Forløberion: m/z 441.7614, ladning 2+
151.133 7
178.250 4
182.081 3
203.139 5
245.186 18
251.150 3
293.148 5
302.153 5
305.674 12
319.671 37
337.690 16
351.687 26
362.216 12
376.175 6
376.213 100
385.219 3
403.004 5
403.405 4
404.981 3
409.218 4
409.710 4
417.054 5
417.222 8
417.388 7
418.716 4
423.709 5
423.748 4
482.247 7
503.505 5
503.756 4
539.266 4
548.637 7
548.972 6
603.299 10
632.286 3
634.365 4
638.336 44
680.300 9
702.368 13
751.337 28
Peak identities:
b7++: 376.213
b6+: 638.336
b6++: 319.671
y2+: 245.186
b4+: 482.247
b5+: 539.266
Rank 1: TRSHGVLL (confidence 95%)
Mods: none; Calculated mass: 881.5083 Da; Explained intensity: 46%; Species: Homo sapiens; Precursor neutral mass: 881.508 Da

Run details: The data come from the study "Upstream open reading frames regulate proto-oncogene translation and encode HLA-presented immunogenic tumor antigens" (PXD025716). Sampled organism(s): Homo sapiens. Experimental condition: material: CD34-enriched hematopoietic progenitor cells from mobilized blood; clinical group: benign (no hematological malignancy); extract: HLA class I peptides (W6/32 immunoaffinity); method: nano-LC-MS/MS, Orbitrap Fusion Lumos, CID, positive. No protease step here; the peptides were measured undigested. Fragmentation = CID.